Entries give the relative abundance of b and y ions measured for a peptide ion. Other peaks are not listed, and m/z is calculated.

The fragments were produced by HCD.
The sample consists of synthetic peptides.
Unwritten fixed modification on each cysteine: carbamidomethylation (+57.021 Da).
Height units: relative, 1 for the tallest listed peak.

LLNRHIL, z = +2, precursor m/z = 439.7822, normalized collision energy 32
765.473 : 0.450 [y6],
747.462 : 0.030 [b6],
652.389 : 0.720 [y5],
634.378 : 1.000 [b5],
538.346 : 0.060 [y4],
497.319 : 0.280 [b4],
383.240 : 0.250 [y6²⁺],
382.245 : 0.020 [y3],
374.235 : 0.100 [b6²⁺],
326.698 : 0.060 [y5²⁺],
317.693 : 0.280 [b5²⁺],
245.186 : 0.090 [y2],
227.175 : 0.060 [b2],
132.102 : 0.030 [y1]

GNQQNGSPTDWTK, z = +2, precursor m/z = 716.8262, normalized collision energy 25
1286.540 : 0.020 [b12],
1261.581 : 0.020 [y11],
1185.492 : 0.040 [b11],
1133.522 : 0.280 [y10],
1005.464 : 0.630 [y9],
999.413 : 0.020 [b10],
891.421 : 0.550 [y8],
834.399 : 0.200 [y7],
747.367 : 1.000 [y6],
688.315 : 0.070 [y12²⁺],
686.285 : 0.090 [b7],
631.294 : 0.280 [y11²⁺],
567.265 : 0.040 [y10²⁺],
549.267 : 0.110 [y4],
542.232 : 0.080 [b5],
434.240 : 0.160 [y3],
428.189 : 0.130 [b4],
300.130 : 0.210 [b3],
248.160 : 0.220 [y2],
172.072 : 0.090 [b2],
147.113 : 0.120 [y1]

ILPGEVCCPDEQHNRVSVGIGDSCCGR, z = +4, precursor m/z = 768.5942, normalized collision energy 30
1374.571 : 0.017 [y24²⁺],
1281.539 : 0.051 [y22²⁺],
1232.005 : 0.169 [y21²⁺],
1167.488 : 0.051 [y11],
1151.989 : 0.169 [y20²⁺],
1080.456 : 0.017 [y10],
1071.974 : 0.458 [y19²⁺],
1026.475 : 0.017 [b9],
1023.447 : 0.068 [y18²⁺],
981.388 : 0.220 [y9],
966.419 : 0.153 [b26³⁺],
965.934 : 0.186 [y17²⁺],
949.067 : 1.000 [y25³⁺],
947.412 : 0.034 [b25³⁺],
924.366 : 0.102 [y8],
916.716 : 0.237 [y24³⁺],
901.413 : 0.085 [y16²⁺],
897.709 : 0.051 [y23³⁺],
854.695 : 0.102 [y22³⁺],
837.383 : 0.203 [y15²⁺],
821.672 : 0.153 [y21³⁺],
811.282 : 0.763 [y7],
754.261 : 0.186 [y6],
714.985 : 0.085 [y19³⁺],
711.832 : 0.051 [y13²⁺],
644.292 : 0.034 [y17³⁺],
639.234 : 0.407 [y5],
552.202 : 0.136 [y4],
491.197 : 0.034 [y9²⁺],
462.687 : 0.017 [y8²⁺],
406.145 : 0.068 [y7²⁺],
392.171 : 0.102 [y3],
377.634 : 0.017 [y6²⁺],
320.121 : 0.068 [y5²⁺],
276.604 : 0.017 [y4²⁺],
232.140 : 0.034 [y2],
227.175 : 0.305 [b2],
175.119 : 0.051 [y1]

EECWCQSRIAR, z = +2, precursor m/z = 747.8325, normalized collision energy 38
1136.425 : 0.160 [b8],
683.311 : 0.260 [y10²⁺],
618.790 : 0.660 [y9²⁺],
538.775 : 0.090 [y8²⁺],
419.123 : 0.300 [b3],
359.240 : 0.230 [y3],
259.092 : 0.280 [b2],
246.156 : 0.310 [y2],
175.119 : 1.000 [y1]

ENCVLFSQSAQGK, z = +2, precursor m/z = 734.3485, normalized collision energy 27
1264.563 : 0.010 [b11],
1224.604 : 0.120 [y11],
1064.573 : 0.250 [y10],
965.505 : 1.000 [y9],
852.421 : 0.910 [y8],
850.376 : 0.010 [b7],
763.344 : 0.040 [b6],
705.353 : 0.650 [y7],
669.827 : 0.010 [y12²⁺],
618.321 : 0.100 [y6],
616.276 : 0.090 [b5],
612.806 : 0.060 [y11²⁺],
503.192 : 0.150 [b4],
490.262 : 0.150 [y5],
404.123 : 0.290 [b3],
403.230 : 0.080 [y4],
332.193 : 0.100 [y3],
244.093 : 0.080 [b2],
204.134 : 0.140 [y2],
147.113 : 0.020 [y1]

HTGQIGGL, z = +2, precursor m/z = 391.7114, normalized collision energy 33
651.321 : 0.130 [b7],
594.299 : 0.070 [b6],
537.278 : 0.090 [b5],
424.194 : 1.000 [b4],
297.653 : 0.040 [b6²⁺],
296.135 : 0.090 [b3],
246.145 : 0.060 [y3],
239.114 : 0.290 [b2],
212.601 : 0.050 [b4²⁺],
189.123 : 0.420 [y2],
132.102 : 0.650 [y1]

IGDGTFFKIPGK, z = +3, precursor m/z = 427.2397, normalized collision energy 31
994.572 : 0.020 [y9],
866.441 : 0.160 [b8],
836.503 : 0.130 [y7],
689.434 : 0.200 [y6],
583.814 : 0.210 [y11²⁺],
555.303 : 0.050 [y10²⁺],
542.366 : 0.110 [y5],
497.790 : 0.130 [y9²⁺],
469.279 : 0.050 [y8²⁺],
418.755 : 0.100 [y7²⁺],
414.271 : 0.130 [y4],
345.221 : 0.010 [y6²⁺],
301.187 : 1.000 [y3],
204.134 : 0.160 [y2],
171.113 : 0.060 [b2],
147.113 : 0.120 [y1]

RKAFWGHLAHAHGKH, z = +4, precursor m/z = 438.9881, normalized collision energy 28
1067.590 : 0.030 [b9],
870.469 : 0.020 [y8],
757.385 : 0.040 [y7],
746.410 : 0.090 [b6],
735.387 : 0.050 [b13²⁺],
706.876 : 0.060 [b12²⁺],
689.388 : 0.040 [b5],
686.348 : 0.030 [y6],
638.346 : 0.130 [b11²⁺],
625.818 : 0.070 [y11²⁺],
602.828 : 0.200 [b10²⁺],
549.289 : 0.090 [y5],
534.299 : 0.270 [b9²⁺],
533.292 : 1.000 [b14³⁺],
532.948 : 0.020 [y14³⁺],
532.779 : 0.310 [y10²⁺],
504.268 : 0.160 [y9²⁺],
503.309 : 0.080 [b4],
498.780 : 0.160 [b8²⁺],
490.594 : 0.080 [b13³⁺],
478.252 : 0.140 [y4],
471.586 : 0.050 [b12³⁺],
442.238 : 0.340 [b7²⁺],
435.738 : 0.190 [y8²⁺],
425.900 : 0.050 [b11³⁺],
417.548 : 0.050 [y11³⁺],
402.221 : 0.130 [b10³⁺],
379.196 : 0.080 [y7²⁺],
373.708 : 0.050 [b6²⁺],
356.535 : 0.010 [b9³⁺],
356.240 : 0.030 [b3],
355.521 : 0.060 [y10³⁺],
345.198 : 0.100 [b5²⁺],
343.678 : 0.080 [y6²⁺],
341.193 : 0.120 [y3],
336.514 : 0.160 [y9³⁺],
285.203 : 0.010 [b2],
284.172 : 0.020 [y2],
275.148 : 0.170 [y5²⁺],
252.158 : 0.040 [b4²⁺],
239.630 : 0.140 [y4²⁺],
156.077 : 0.900 [y1]